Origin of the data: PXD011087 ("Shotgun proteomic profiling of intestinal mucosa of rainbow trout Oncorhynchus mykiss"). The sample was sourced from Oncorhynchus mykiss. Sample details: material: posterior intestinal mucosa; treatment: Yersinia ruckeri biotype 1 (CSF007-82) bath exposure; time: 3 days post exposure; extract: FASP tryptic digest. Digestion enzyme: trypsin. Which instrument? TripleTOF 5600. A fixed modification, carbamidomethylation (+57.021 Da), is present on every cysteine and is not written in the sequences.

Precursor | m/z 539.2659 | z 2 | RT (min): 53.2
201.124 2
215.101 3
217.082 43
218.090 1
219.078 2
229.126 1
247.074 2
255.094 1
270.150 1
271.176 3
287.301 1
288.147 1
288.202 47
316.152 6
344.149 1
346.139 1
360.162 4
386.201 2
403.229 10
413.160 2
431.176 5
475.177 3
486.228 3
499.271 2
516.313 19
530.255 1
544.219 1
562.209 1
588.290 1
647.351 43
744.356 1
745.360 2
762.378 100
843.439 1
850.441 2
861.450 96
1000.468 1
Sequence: SEVDMLDIR [confident]
Theoretical neutral mass: 1076.5172 Da
Mass error: +0.0 ppm
Neutral mass: 1076.517 Da
Annotation:
215.101 VD internal
217.082 b2
219.078 DM-CO internal
247.074 DM internal
271.176 y2-NH3
288.202 y2
316.152 b3
386.201 y3-NH3
403.229 y3
413.160 b4-H2O
431.176 b4
516.313 y4
530.255 prec-H2O++
562.209 b5
647.351 y5
745.360 y6-NH3
762.378 y6
843.439 y7-H2O
861.450 y7